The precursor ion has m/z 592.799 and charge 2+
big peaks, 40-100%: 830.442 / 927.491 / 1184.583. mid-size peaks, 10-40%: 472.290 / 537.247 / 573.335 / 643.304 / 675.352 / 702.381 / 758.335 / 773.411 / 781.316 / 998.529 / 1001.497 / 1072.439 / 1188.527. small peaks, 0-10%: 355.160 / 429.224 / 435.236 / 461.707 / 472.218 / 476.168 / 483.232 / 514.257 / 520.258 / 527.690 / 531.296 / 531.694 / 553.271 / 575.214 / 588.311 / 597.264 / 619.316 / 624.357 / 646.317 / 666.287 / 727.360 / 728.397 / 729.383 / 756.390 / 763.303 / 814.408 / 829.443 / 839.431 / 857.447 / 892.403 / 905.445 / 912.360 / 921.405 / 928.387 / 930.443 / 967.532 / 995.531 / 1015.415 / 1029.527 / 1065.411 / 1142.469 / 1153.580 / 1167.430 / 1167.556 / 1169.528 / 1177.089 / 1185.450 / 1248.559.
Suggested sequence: GEAPGAETPSLR
Match confidence: 0.99
Share of listed intensity explained: 39%
Bond coverage: 7 of 11
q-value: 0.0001
From protein: Transmembrane and ubiquitin-like domain-containing protein 1 (TMUB1, Q9BVT8)
Location: 64-75
Neutral mass: 1183.583 Da
Matched peaks: y9+ = 927.491, y8+ = 830.442, y6+ = 702.381, y10+ = 998.529, y7+ = 773.411, y5+ = 573.335, y4+ = 472.290, y7-NH3+ = 756.390, b4+ = 355.160

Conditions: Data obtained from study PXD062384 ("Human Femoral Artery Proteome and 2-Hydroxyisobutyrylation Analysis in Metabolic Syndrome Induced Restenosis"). Material from Homo sapiens was analysed. The proteins had been digested by trypsin. Data acquired on timsTOF Pro. Peaks come from MaxQuant's processed lists, in which most multiply charged fragments are given as 1+.